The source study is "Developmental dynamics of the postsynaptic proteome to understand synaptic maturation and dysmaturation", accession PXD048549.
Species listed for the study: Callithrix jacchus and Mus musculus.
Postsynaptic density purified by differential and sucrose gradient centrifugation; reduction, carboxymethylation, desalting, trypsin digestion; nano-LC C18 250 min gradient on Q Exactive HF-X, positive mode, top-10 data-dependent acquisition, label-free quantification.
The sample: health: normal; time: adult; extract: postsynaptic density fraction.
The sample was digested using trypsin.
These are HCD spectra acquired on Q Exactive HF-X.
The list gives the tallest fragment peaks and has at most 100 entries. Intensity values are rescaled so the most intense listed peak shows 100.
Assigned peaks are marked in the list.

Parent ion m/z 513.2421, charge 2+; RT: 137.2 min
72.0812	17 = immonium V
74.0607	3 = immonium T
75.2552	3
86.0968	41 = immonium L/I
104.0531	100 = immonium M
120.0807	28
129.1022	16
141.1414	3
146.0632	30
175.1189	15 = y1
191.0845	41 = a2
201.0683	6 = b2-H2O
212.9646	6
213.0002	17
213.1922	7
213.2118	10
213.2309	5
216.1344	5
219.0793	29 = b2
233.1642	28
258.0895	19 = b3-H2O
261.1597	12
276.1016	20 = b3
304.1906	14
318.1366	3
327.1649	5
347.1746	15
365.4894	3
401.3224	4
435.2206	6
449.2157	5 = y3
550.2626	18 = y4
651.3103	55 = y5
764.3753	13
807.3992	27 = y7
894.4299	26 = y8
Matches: {"MSGVTTC(+58.01)LR": "high, 99%"}
Intensity explained: 64%
Bonds covered: 7 of 8
Neutral mass: 1024.470 Da
Cleavage: one end was not made by the enzyme